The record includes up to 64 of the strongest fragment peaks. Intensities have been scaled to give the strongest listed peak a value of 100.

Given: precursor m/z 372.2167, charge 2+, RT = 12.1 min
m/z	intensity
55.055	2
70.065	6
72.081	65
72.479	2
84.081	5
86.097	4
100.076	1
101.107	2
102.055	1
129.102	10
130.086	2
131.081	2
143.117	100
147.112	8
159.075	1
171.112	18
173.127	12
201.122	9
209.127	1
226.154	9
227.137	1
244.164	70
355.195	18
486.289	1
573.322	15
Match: AVSIEPK
Estimated probability: 95%
Elemental formula: C33H58N8O11
Explained intensity: 98%
Backbone bonds with an ion: 4 of 6
Source protein: ABC transporter, ATP-binding protein NrtD (NITMOv2_1273, A0A0K2G9Q5)
Residues: 152-158
Taxon: Nitrospira moscoviensis
Precursor neutral mass: 742.419 Da
Ions assigned:
* 147.112 = y1
* 244.164 = y2
* 486.289 = y4
* 573.322 = y5
* 171.112 = b2
* 129.102 = y1-H2O
* 130.086 = y1-NH3
* 226.154 = y2-H2O
* 227.137 = y2-NH3
* 355.195 = y3-H2O
* 143.117 = a2
* 173.127 = int SI-CO
* 201.122 = int SI
* 70.065 = immonium P
* 72.081 = immonium V
* 84.081 = immonium K-NH3
* 86.097 = immonium L/I
* 101.107 = immonium K
* 102.055 = immonium E

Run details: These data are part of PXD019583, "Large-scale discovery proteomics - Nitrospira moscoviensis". Taxonomy: Nitrospira moscoviensis. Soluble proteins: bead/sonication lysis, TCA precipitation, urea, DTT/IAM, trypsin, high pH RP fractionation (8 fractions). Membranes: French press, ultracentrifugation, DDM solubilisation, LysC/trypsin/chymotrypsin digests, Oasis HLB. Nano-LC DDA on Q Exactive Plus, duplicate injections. Sample details: run type: fraction series; strain: M-1; genome: NZ_CP011801.1; material: cells; medium: NOB mineral salts medium with nitrite; setting: membrane bioreactor, steady state; extract: soluble protein fraction, high pH reversed-phase fractionated; fraction: high pH fraction 1. Proteolytic enzyme: trypsin.